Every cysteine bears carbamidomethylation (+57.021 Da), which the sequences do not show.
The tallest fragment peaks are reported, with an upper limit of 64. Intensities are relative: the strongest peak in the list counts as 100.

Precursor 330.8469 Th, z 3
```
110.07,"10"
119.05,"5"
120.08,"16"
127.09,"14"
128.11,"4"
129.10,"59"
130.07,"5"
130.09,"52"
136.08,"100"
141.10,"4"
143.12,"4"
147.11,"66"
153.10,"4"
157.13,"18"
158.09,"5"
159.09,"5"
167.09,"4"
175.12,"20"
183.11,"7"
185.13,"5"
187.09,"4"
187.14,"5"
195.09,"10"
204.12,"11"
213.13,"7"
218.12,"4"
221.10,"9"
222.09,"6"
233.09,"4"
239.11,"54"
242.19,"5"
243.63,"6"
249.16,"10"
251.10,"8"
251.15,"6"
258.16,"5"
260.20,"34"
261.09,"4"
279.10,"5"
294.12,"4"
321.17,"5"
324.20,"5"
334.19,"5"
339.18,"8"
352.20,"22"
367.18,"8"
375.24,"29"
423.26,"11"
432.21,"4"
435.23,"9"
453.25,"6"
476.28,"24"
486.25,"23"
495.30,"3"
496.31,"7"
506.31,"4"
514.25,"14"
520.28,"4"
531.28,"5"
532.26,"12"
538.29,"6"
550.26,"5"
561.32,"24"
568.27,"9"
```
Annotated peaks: 147.11 -> y1, 260.20 -> y2, 423.26 -> y3, 538.29 -> y4, 239.11 -> b2, 352.20 -> b3, 453.25 -> b4, 568.27 -> b5, 129.10 -> y1-H2O, 130.09 -> y1-NH3, 242.19 -> y2-H2O, 520.28 -> y4-H2O, 221.10 -> b2-H2O, 435.23 -> b4-H2O, 218.12 -> b4-H2O²⁺, 550.26 -> b5-H2O, 324.20 -> a3, 251.10 -> int. DY-CO, 251.15 -> int. HL, 279.10 -> int. DY, 110.07 -> immonium H, 136.08 -> immonium Y
Hits:
  THLTDYLK (confident)
Monoisotopic mass: 989.5182 Da
Matched intensity: 57%
Source protein: Nucleolar protein 58 (101742458, A0A8R2AP36)

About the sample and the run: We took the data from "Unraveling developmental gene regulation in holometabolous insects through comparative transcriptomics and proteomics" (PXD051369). Sample species: Bombyx mori. Cryo-milled whole animals lysed in LDS/DTT, short NuPAGE gel run, in-gel trypsin digestion, C18 StageTips; 50 cm C18 nanoLC, Orbitrap Exploris 480, positive mode, top-20 DDA; MaxQuant LFQ. Experimental condition: material: whole animal; time: pupa, day 3 post-pupation; stage: pupa. The protease used was trypsin. Fragmentation was carried out by HCD, with Orbitrap Exploris 480 as the instrument.